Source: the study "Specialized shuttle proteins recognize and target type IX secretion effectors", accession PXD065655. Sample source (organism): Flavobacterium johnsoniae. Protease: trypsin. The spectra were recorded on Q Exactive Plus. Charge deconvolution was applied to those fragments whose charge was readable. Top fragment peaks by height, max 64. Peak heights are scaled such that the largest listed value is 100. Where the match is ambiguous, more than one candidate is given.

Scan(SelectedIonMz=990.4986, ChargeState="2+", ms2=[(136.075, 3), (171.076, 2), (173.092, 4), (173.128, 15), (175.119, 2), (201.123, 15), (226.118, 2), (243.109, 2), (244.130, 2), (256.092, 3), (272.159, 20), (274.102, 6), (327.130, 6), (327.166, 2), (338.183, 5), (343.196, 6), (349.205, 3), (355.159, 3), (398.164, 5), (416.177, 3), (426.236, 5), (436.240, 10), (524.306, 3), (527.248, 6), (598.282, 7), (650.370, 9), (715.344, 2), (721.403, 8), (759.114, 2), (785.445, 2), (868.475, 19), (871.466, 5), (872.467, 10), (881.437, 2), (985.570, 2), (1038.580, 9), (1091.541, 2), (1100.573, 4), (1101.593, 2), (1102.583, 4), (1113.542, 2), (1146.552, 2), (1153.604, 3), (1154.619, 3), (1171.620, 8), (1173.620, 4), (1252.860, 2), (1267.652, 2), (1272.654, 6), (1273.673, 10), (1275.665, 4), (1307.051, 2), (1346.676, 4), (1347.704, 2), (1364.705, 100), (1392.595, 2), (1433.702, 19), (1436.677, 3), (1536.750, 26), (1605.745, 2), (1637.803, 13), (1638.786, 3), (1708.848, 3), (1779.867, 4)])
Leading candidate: TVAATD[Carbamidomethyl]PNDGIFATISTTK [90%]
Elemental formula: C85H138N22O32; Monoisotopic mass: 1978.9848 Da; Explained intensity: 68%; Precursor neutral mass: 1978.983 Da; Order not fixed by the main ion series: T1-V2, G10-I11, T14-I15, T17-K19
Annotated peaks:
- 173.092: internal AT
- 173.128: a2
- 201.123: b2
- 226.118: internal AAT-H2O
- 244.130: internal AAT
- 256.092: internal TD[Carbamidomethyl]-H2O
- 272.159: b3
- 274.102: internal TD[Carbamidomethyl]
- 327.130: internal PND
- 343.196: b4
- 349.205: y3
- 416.177: internal AATD[Carbamidomethyl]
- 426.236: b5-H2O
- 436.240: y4
- 598.282: b6-H2O
- 650.370: y6
- 721.403: y7
- 868.475: y8
- 881.437: y17-H2O²⁺
- 1038.580: y10
- 1153.604: y11
- 1267.652: y12
- 1346.676: y13-H2O
- 1364.705: y13
- 1536.750: y14
- 1637.803: y15
- 1708.848: y16
- 1779.867: y17